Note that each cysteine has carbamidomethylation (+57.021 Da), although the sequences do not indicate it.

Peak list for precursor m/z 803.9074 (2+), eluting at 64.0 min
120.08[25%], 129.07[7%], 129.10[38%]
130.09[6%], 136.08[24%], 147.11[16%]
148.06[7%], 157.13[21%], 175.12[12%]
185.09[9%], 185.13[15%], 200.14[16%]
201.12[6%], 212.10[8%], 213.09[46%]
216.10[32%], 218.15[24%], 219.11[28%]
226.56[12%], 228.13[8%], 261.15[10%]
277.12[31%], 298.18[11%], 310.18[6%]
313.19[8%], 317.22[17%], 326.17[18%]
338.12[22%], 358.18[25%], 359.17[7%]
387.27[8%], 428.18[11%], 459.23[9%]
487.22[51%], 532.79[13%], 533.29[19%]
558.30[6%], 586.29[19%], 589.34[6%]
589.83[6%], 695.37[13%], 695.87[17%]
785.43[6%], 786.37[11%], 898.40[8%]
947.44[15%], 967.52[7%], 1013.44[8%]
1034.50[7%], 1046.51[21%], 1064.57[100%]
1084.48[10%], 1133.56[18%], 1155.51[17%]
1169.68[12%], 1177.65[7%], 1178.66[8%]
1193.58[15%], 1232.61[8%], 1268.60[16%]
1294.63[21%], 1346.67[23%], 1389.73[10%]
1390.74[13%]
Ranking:
  ALQTFVSRDDVNIE: 0.99
Elemental formula: C69H111N19O25
Observed mass: 1605.800 Da
Termini: one end was not made by the enzyme
Residues the ladder does not order: A1-L2, S7-D10
Interpreted peaks:
120.08,imm F
148.06,y_1
157.13,a_2
185.13,b_2
261.15,y_2
313.19,b_3
947.44,y_8
1046.51,y_9
1133.56,b_10
1193.58,y_10
1232.61,b_11
1294.63,y_11
1346.67,b_12

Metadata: Sample from Fervidobacterium pennivorans DSM 9078. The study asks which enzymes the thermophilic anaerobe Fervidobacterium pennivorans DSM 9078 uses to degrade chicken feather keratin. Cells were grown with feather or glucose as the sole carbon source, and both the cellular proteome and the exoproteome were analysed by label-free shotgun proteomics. Proteins were digested with trypsin. Spectra from Orbitrap Exploris 480.